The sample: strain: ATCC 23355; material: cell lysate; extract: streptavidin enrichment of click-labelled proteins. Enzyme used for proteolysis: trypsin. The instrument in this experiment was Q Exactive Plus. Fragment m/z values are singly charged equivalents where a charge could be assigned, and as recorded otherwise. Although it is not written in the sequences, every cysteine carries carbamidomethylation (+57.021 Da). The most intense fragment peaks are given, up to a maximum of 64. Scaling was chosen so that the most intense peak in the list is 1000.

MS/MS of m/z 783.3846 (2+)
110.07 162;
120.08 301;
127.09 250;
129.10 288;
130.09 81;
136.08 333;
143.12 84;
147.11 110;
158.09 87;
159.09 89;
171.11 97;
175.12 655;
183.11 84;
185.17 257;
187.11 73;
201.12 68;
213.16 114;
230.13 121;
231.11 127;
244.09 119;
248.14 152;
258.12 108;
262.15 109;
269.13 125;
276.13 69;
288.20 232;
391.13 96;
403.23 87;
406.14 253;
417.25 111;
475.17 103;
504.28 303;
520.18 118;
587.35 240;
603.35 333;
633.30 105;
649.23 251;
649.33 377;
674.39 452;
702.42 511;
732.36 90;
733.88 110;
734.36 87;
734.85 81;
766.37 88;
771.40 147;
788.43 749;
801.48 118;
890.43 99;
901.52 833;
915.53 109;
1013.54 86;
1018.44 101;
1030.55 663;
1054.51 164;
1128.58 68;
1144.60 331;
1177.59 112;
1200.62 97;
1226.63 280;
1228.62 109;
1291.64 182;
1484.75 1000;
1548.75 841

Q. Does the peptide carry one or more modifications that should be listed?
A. Modified: yes (oxidation on M5).

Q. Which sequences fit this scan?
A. LGMSM[Oxidation]DNVVVTLDR
Probability: 0.98

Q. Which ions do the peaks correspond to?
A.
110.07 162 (n/a);
120.08 301 (n/a);
127.09 250 (n/a);
129.10 288 (n/a);
130.09 81 (n/a);
136.08 333 (n/a);
143.12 84 (a2);
147.11 110 (n/a);
158.09 87 (y1-NH3);
159.09 89 (n/a);
171.11 97 (b2);
175.12 655 (y1);
183.11 84 (n/a);
185.17 257 (n/a);
187.11 73 (n/a);
201.12 68 (n/a);
213.16 114 (n/a);
230.13 121 (n/a);
231.11 127 (n/a);
244.09 119 (n/a);
248.14 152 (n/a);
258.12 108 (n/a);
262.15 109 (n/a);
269.13 125 (n/a);
276.13 69 (n/a);
288.20 232 (n/a);
391.13 96 (n/a);
403.23 87 (y3);
406.14 253 (n/a);
417.25 111 (n/a);
475.17 103 (n/a);
504.28 303 (y4);
520.18 118 (n/a);
587.35 240 (n/a);
603.35 333 (y5);
633.30 105 (n/a);
649.23 251 (n/a);
649.33 377 (n/a);
674.39 452 (n/a);
702.42 511 (y6);
732.36 90 (n/a);
733.88 110 (n/a);
734.36 87 (n/a);
734.85 81 (n/a);
766.37 88 (n/a);
771.40 147 (n/a);
788.43 749 (n/a);
801.48 118 (y7);
890.43 99 (n/a);
901.52 833 (n/a);
915.53 109 (y8);
1013.54 86 (n/a);
1018.44 101 (n/a);
1030.55 663 (y9);
1054.51 164 (n/a);
1128.58 68 (n/a);
1144.60 331 (n/a);
1177.59 112 (y10);
1200.62 97 (y11-CH4SO);
1226.63 280 (n/a);
1228.62 109 (n/a);
1291.64 182 (n/a);
1484.75 1000 (n/a);
1548.75 841 (n/a)

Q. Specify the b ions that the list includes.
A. b2.

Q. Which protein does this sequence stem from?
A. Beta-ketoacyl-[acyl-carrier-protein] synthase III (fabH, A0ABD0BL16), residues 258 to 271.